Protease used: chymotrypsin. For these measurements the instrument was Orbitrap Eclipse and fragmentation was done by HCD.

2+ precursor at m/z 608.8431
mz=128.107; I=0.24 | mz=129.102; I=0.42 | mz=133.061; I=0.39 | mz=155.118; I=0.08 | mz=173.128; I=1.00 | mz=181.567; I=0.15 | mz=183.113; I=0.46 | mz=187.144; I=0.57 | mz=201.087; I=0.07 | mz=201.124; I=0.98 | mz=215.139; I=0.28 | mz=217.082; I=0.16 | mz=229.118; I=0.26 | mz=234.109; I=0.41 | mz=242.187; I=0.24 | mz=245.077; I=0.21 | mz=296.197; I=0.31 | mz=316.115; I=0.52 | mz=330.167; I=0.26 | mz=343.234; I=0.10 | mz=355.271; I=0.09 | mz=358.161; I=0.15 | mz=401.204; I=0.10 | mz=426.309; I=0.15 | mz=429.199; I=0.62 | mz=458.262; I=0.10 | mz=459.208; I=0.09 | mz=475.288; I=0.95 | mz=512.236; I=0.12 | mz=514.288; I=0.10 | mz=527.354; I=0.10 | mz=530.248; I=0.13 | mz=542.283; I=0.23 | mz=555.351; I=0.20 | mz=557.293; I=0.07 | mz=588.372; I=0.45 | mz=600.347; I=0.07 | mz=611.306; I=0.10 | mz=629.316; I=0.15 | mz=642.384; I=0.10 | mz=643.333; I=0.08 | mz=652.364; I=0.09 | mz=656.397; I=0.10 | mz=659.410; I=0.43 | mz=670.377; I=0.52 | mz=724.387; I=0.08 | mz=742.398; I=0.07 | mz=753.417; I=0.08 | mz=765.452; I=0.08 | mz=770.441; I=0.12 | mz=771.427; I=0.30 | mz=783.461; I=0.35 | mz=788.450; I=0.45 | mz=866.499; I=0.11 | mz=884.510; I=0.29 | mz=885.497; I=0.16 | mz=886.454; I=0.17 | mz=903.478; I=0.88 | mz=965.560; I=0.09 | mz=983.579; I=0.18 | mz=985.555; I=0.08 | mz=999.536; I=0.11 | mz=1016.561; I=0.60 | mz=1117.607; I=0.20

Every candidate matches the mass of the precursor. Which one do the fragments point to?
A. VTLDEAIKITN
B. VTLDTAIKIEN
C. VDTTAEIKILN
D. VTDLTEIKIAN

VTLDEAIKITN, candidate A. In terms of matched b and y ions, the counts are 13 for A, 6 for B, 2 for C and 5 for D.

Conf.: 99%
What each peak is: 133.06: y1; 173.13: a2; 183.11: b2-H2O; 187.14: internal TL-CO; 201.09: internal EA; 201.12: b2; 215.14: internal TL; 217.08: y2-NH3; 229.12: internal LD; 234.11: y2; 242.19: internal IK; 245.08: internal DE; 296.20: b3-H2O; 316.12: internal DEA; 330.17: y3-NH3; 343.23: internal KIT; 355.27: internal IKI; 358.16: internal LDE; 426.31: internal AIKI; 429.20: internal LDEA; 458.26: y4-NH3; 459.21: internal TLDE; 475.29: y4; 588.37: y5; 611.31: b6-H2O; 629.32: b6; 642.38: y6-NH3; 659.41: y6; 724.39: b7-H2O; 742.40: b7; 770.44: y7-H2O; 771.43: y7-NH3; 788.45: y7; 886.45: y8-NH3; 903.48: y8; 965.56: b9-H2O; 983.58: b9; 999.54: y9-NH3; 1016.56: y9; 1117.61: y10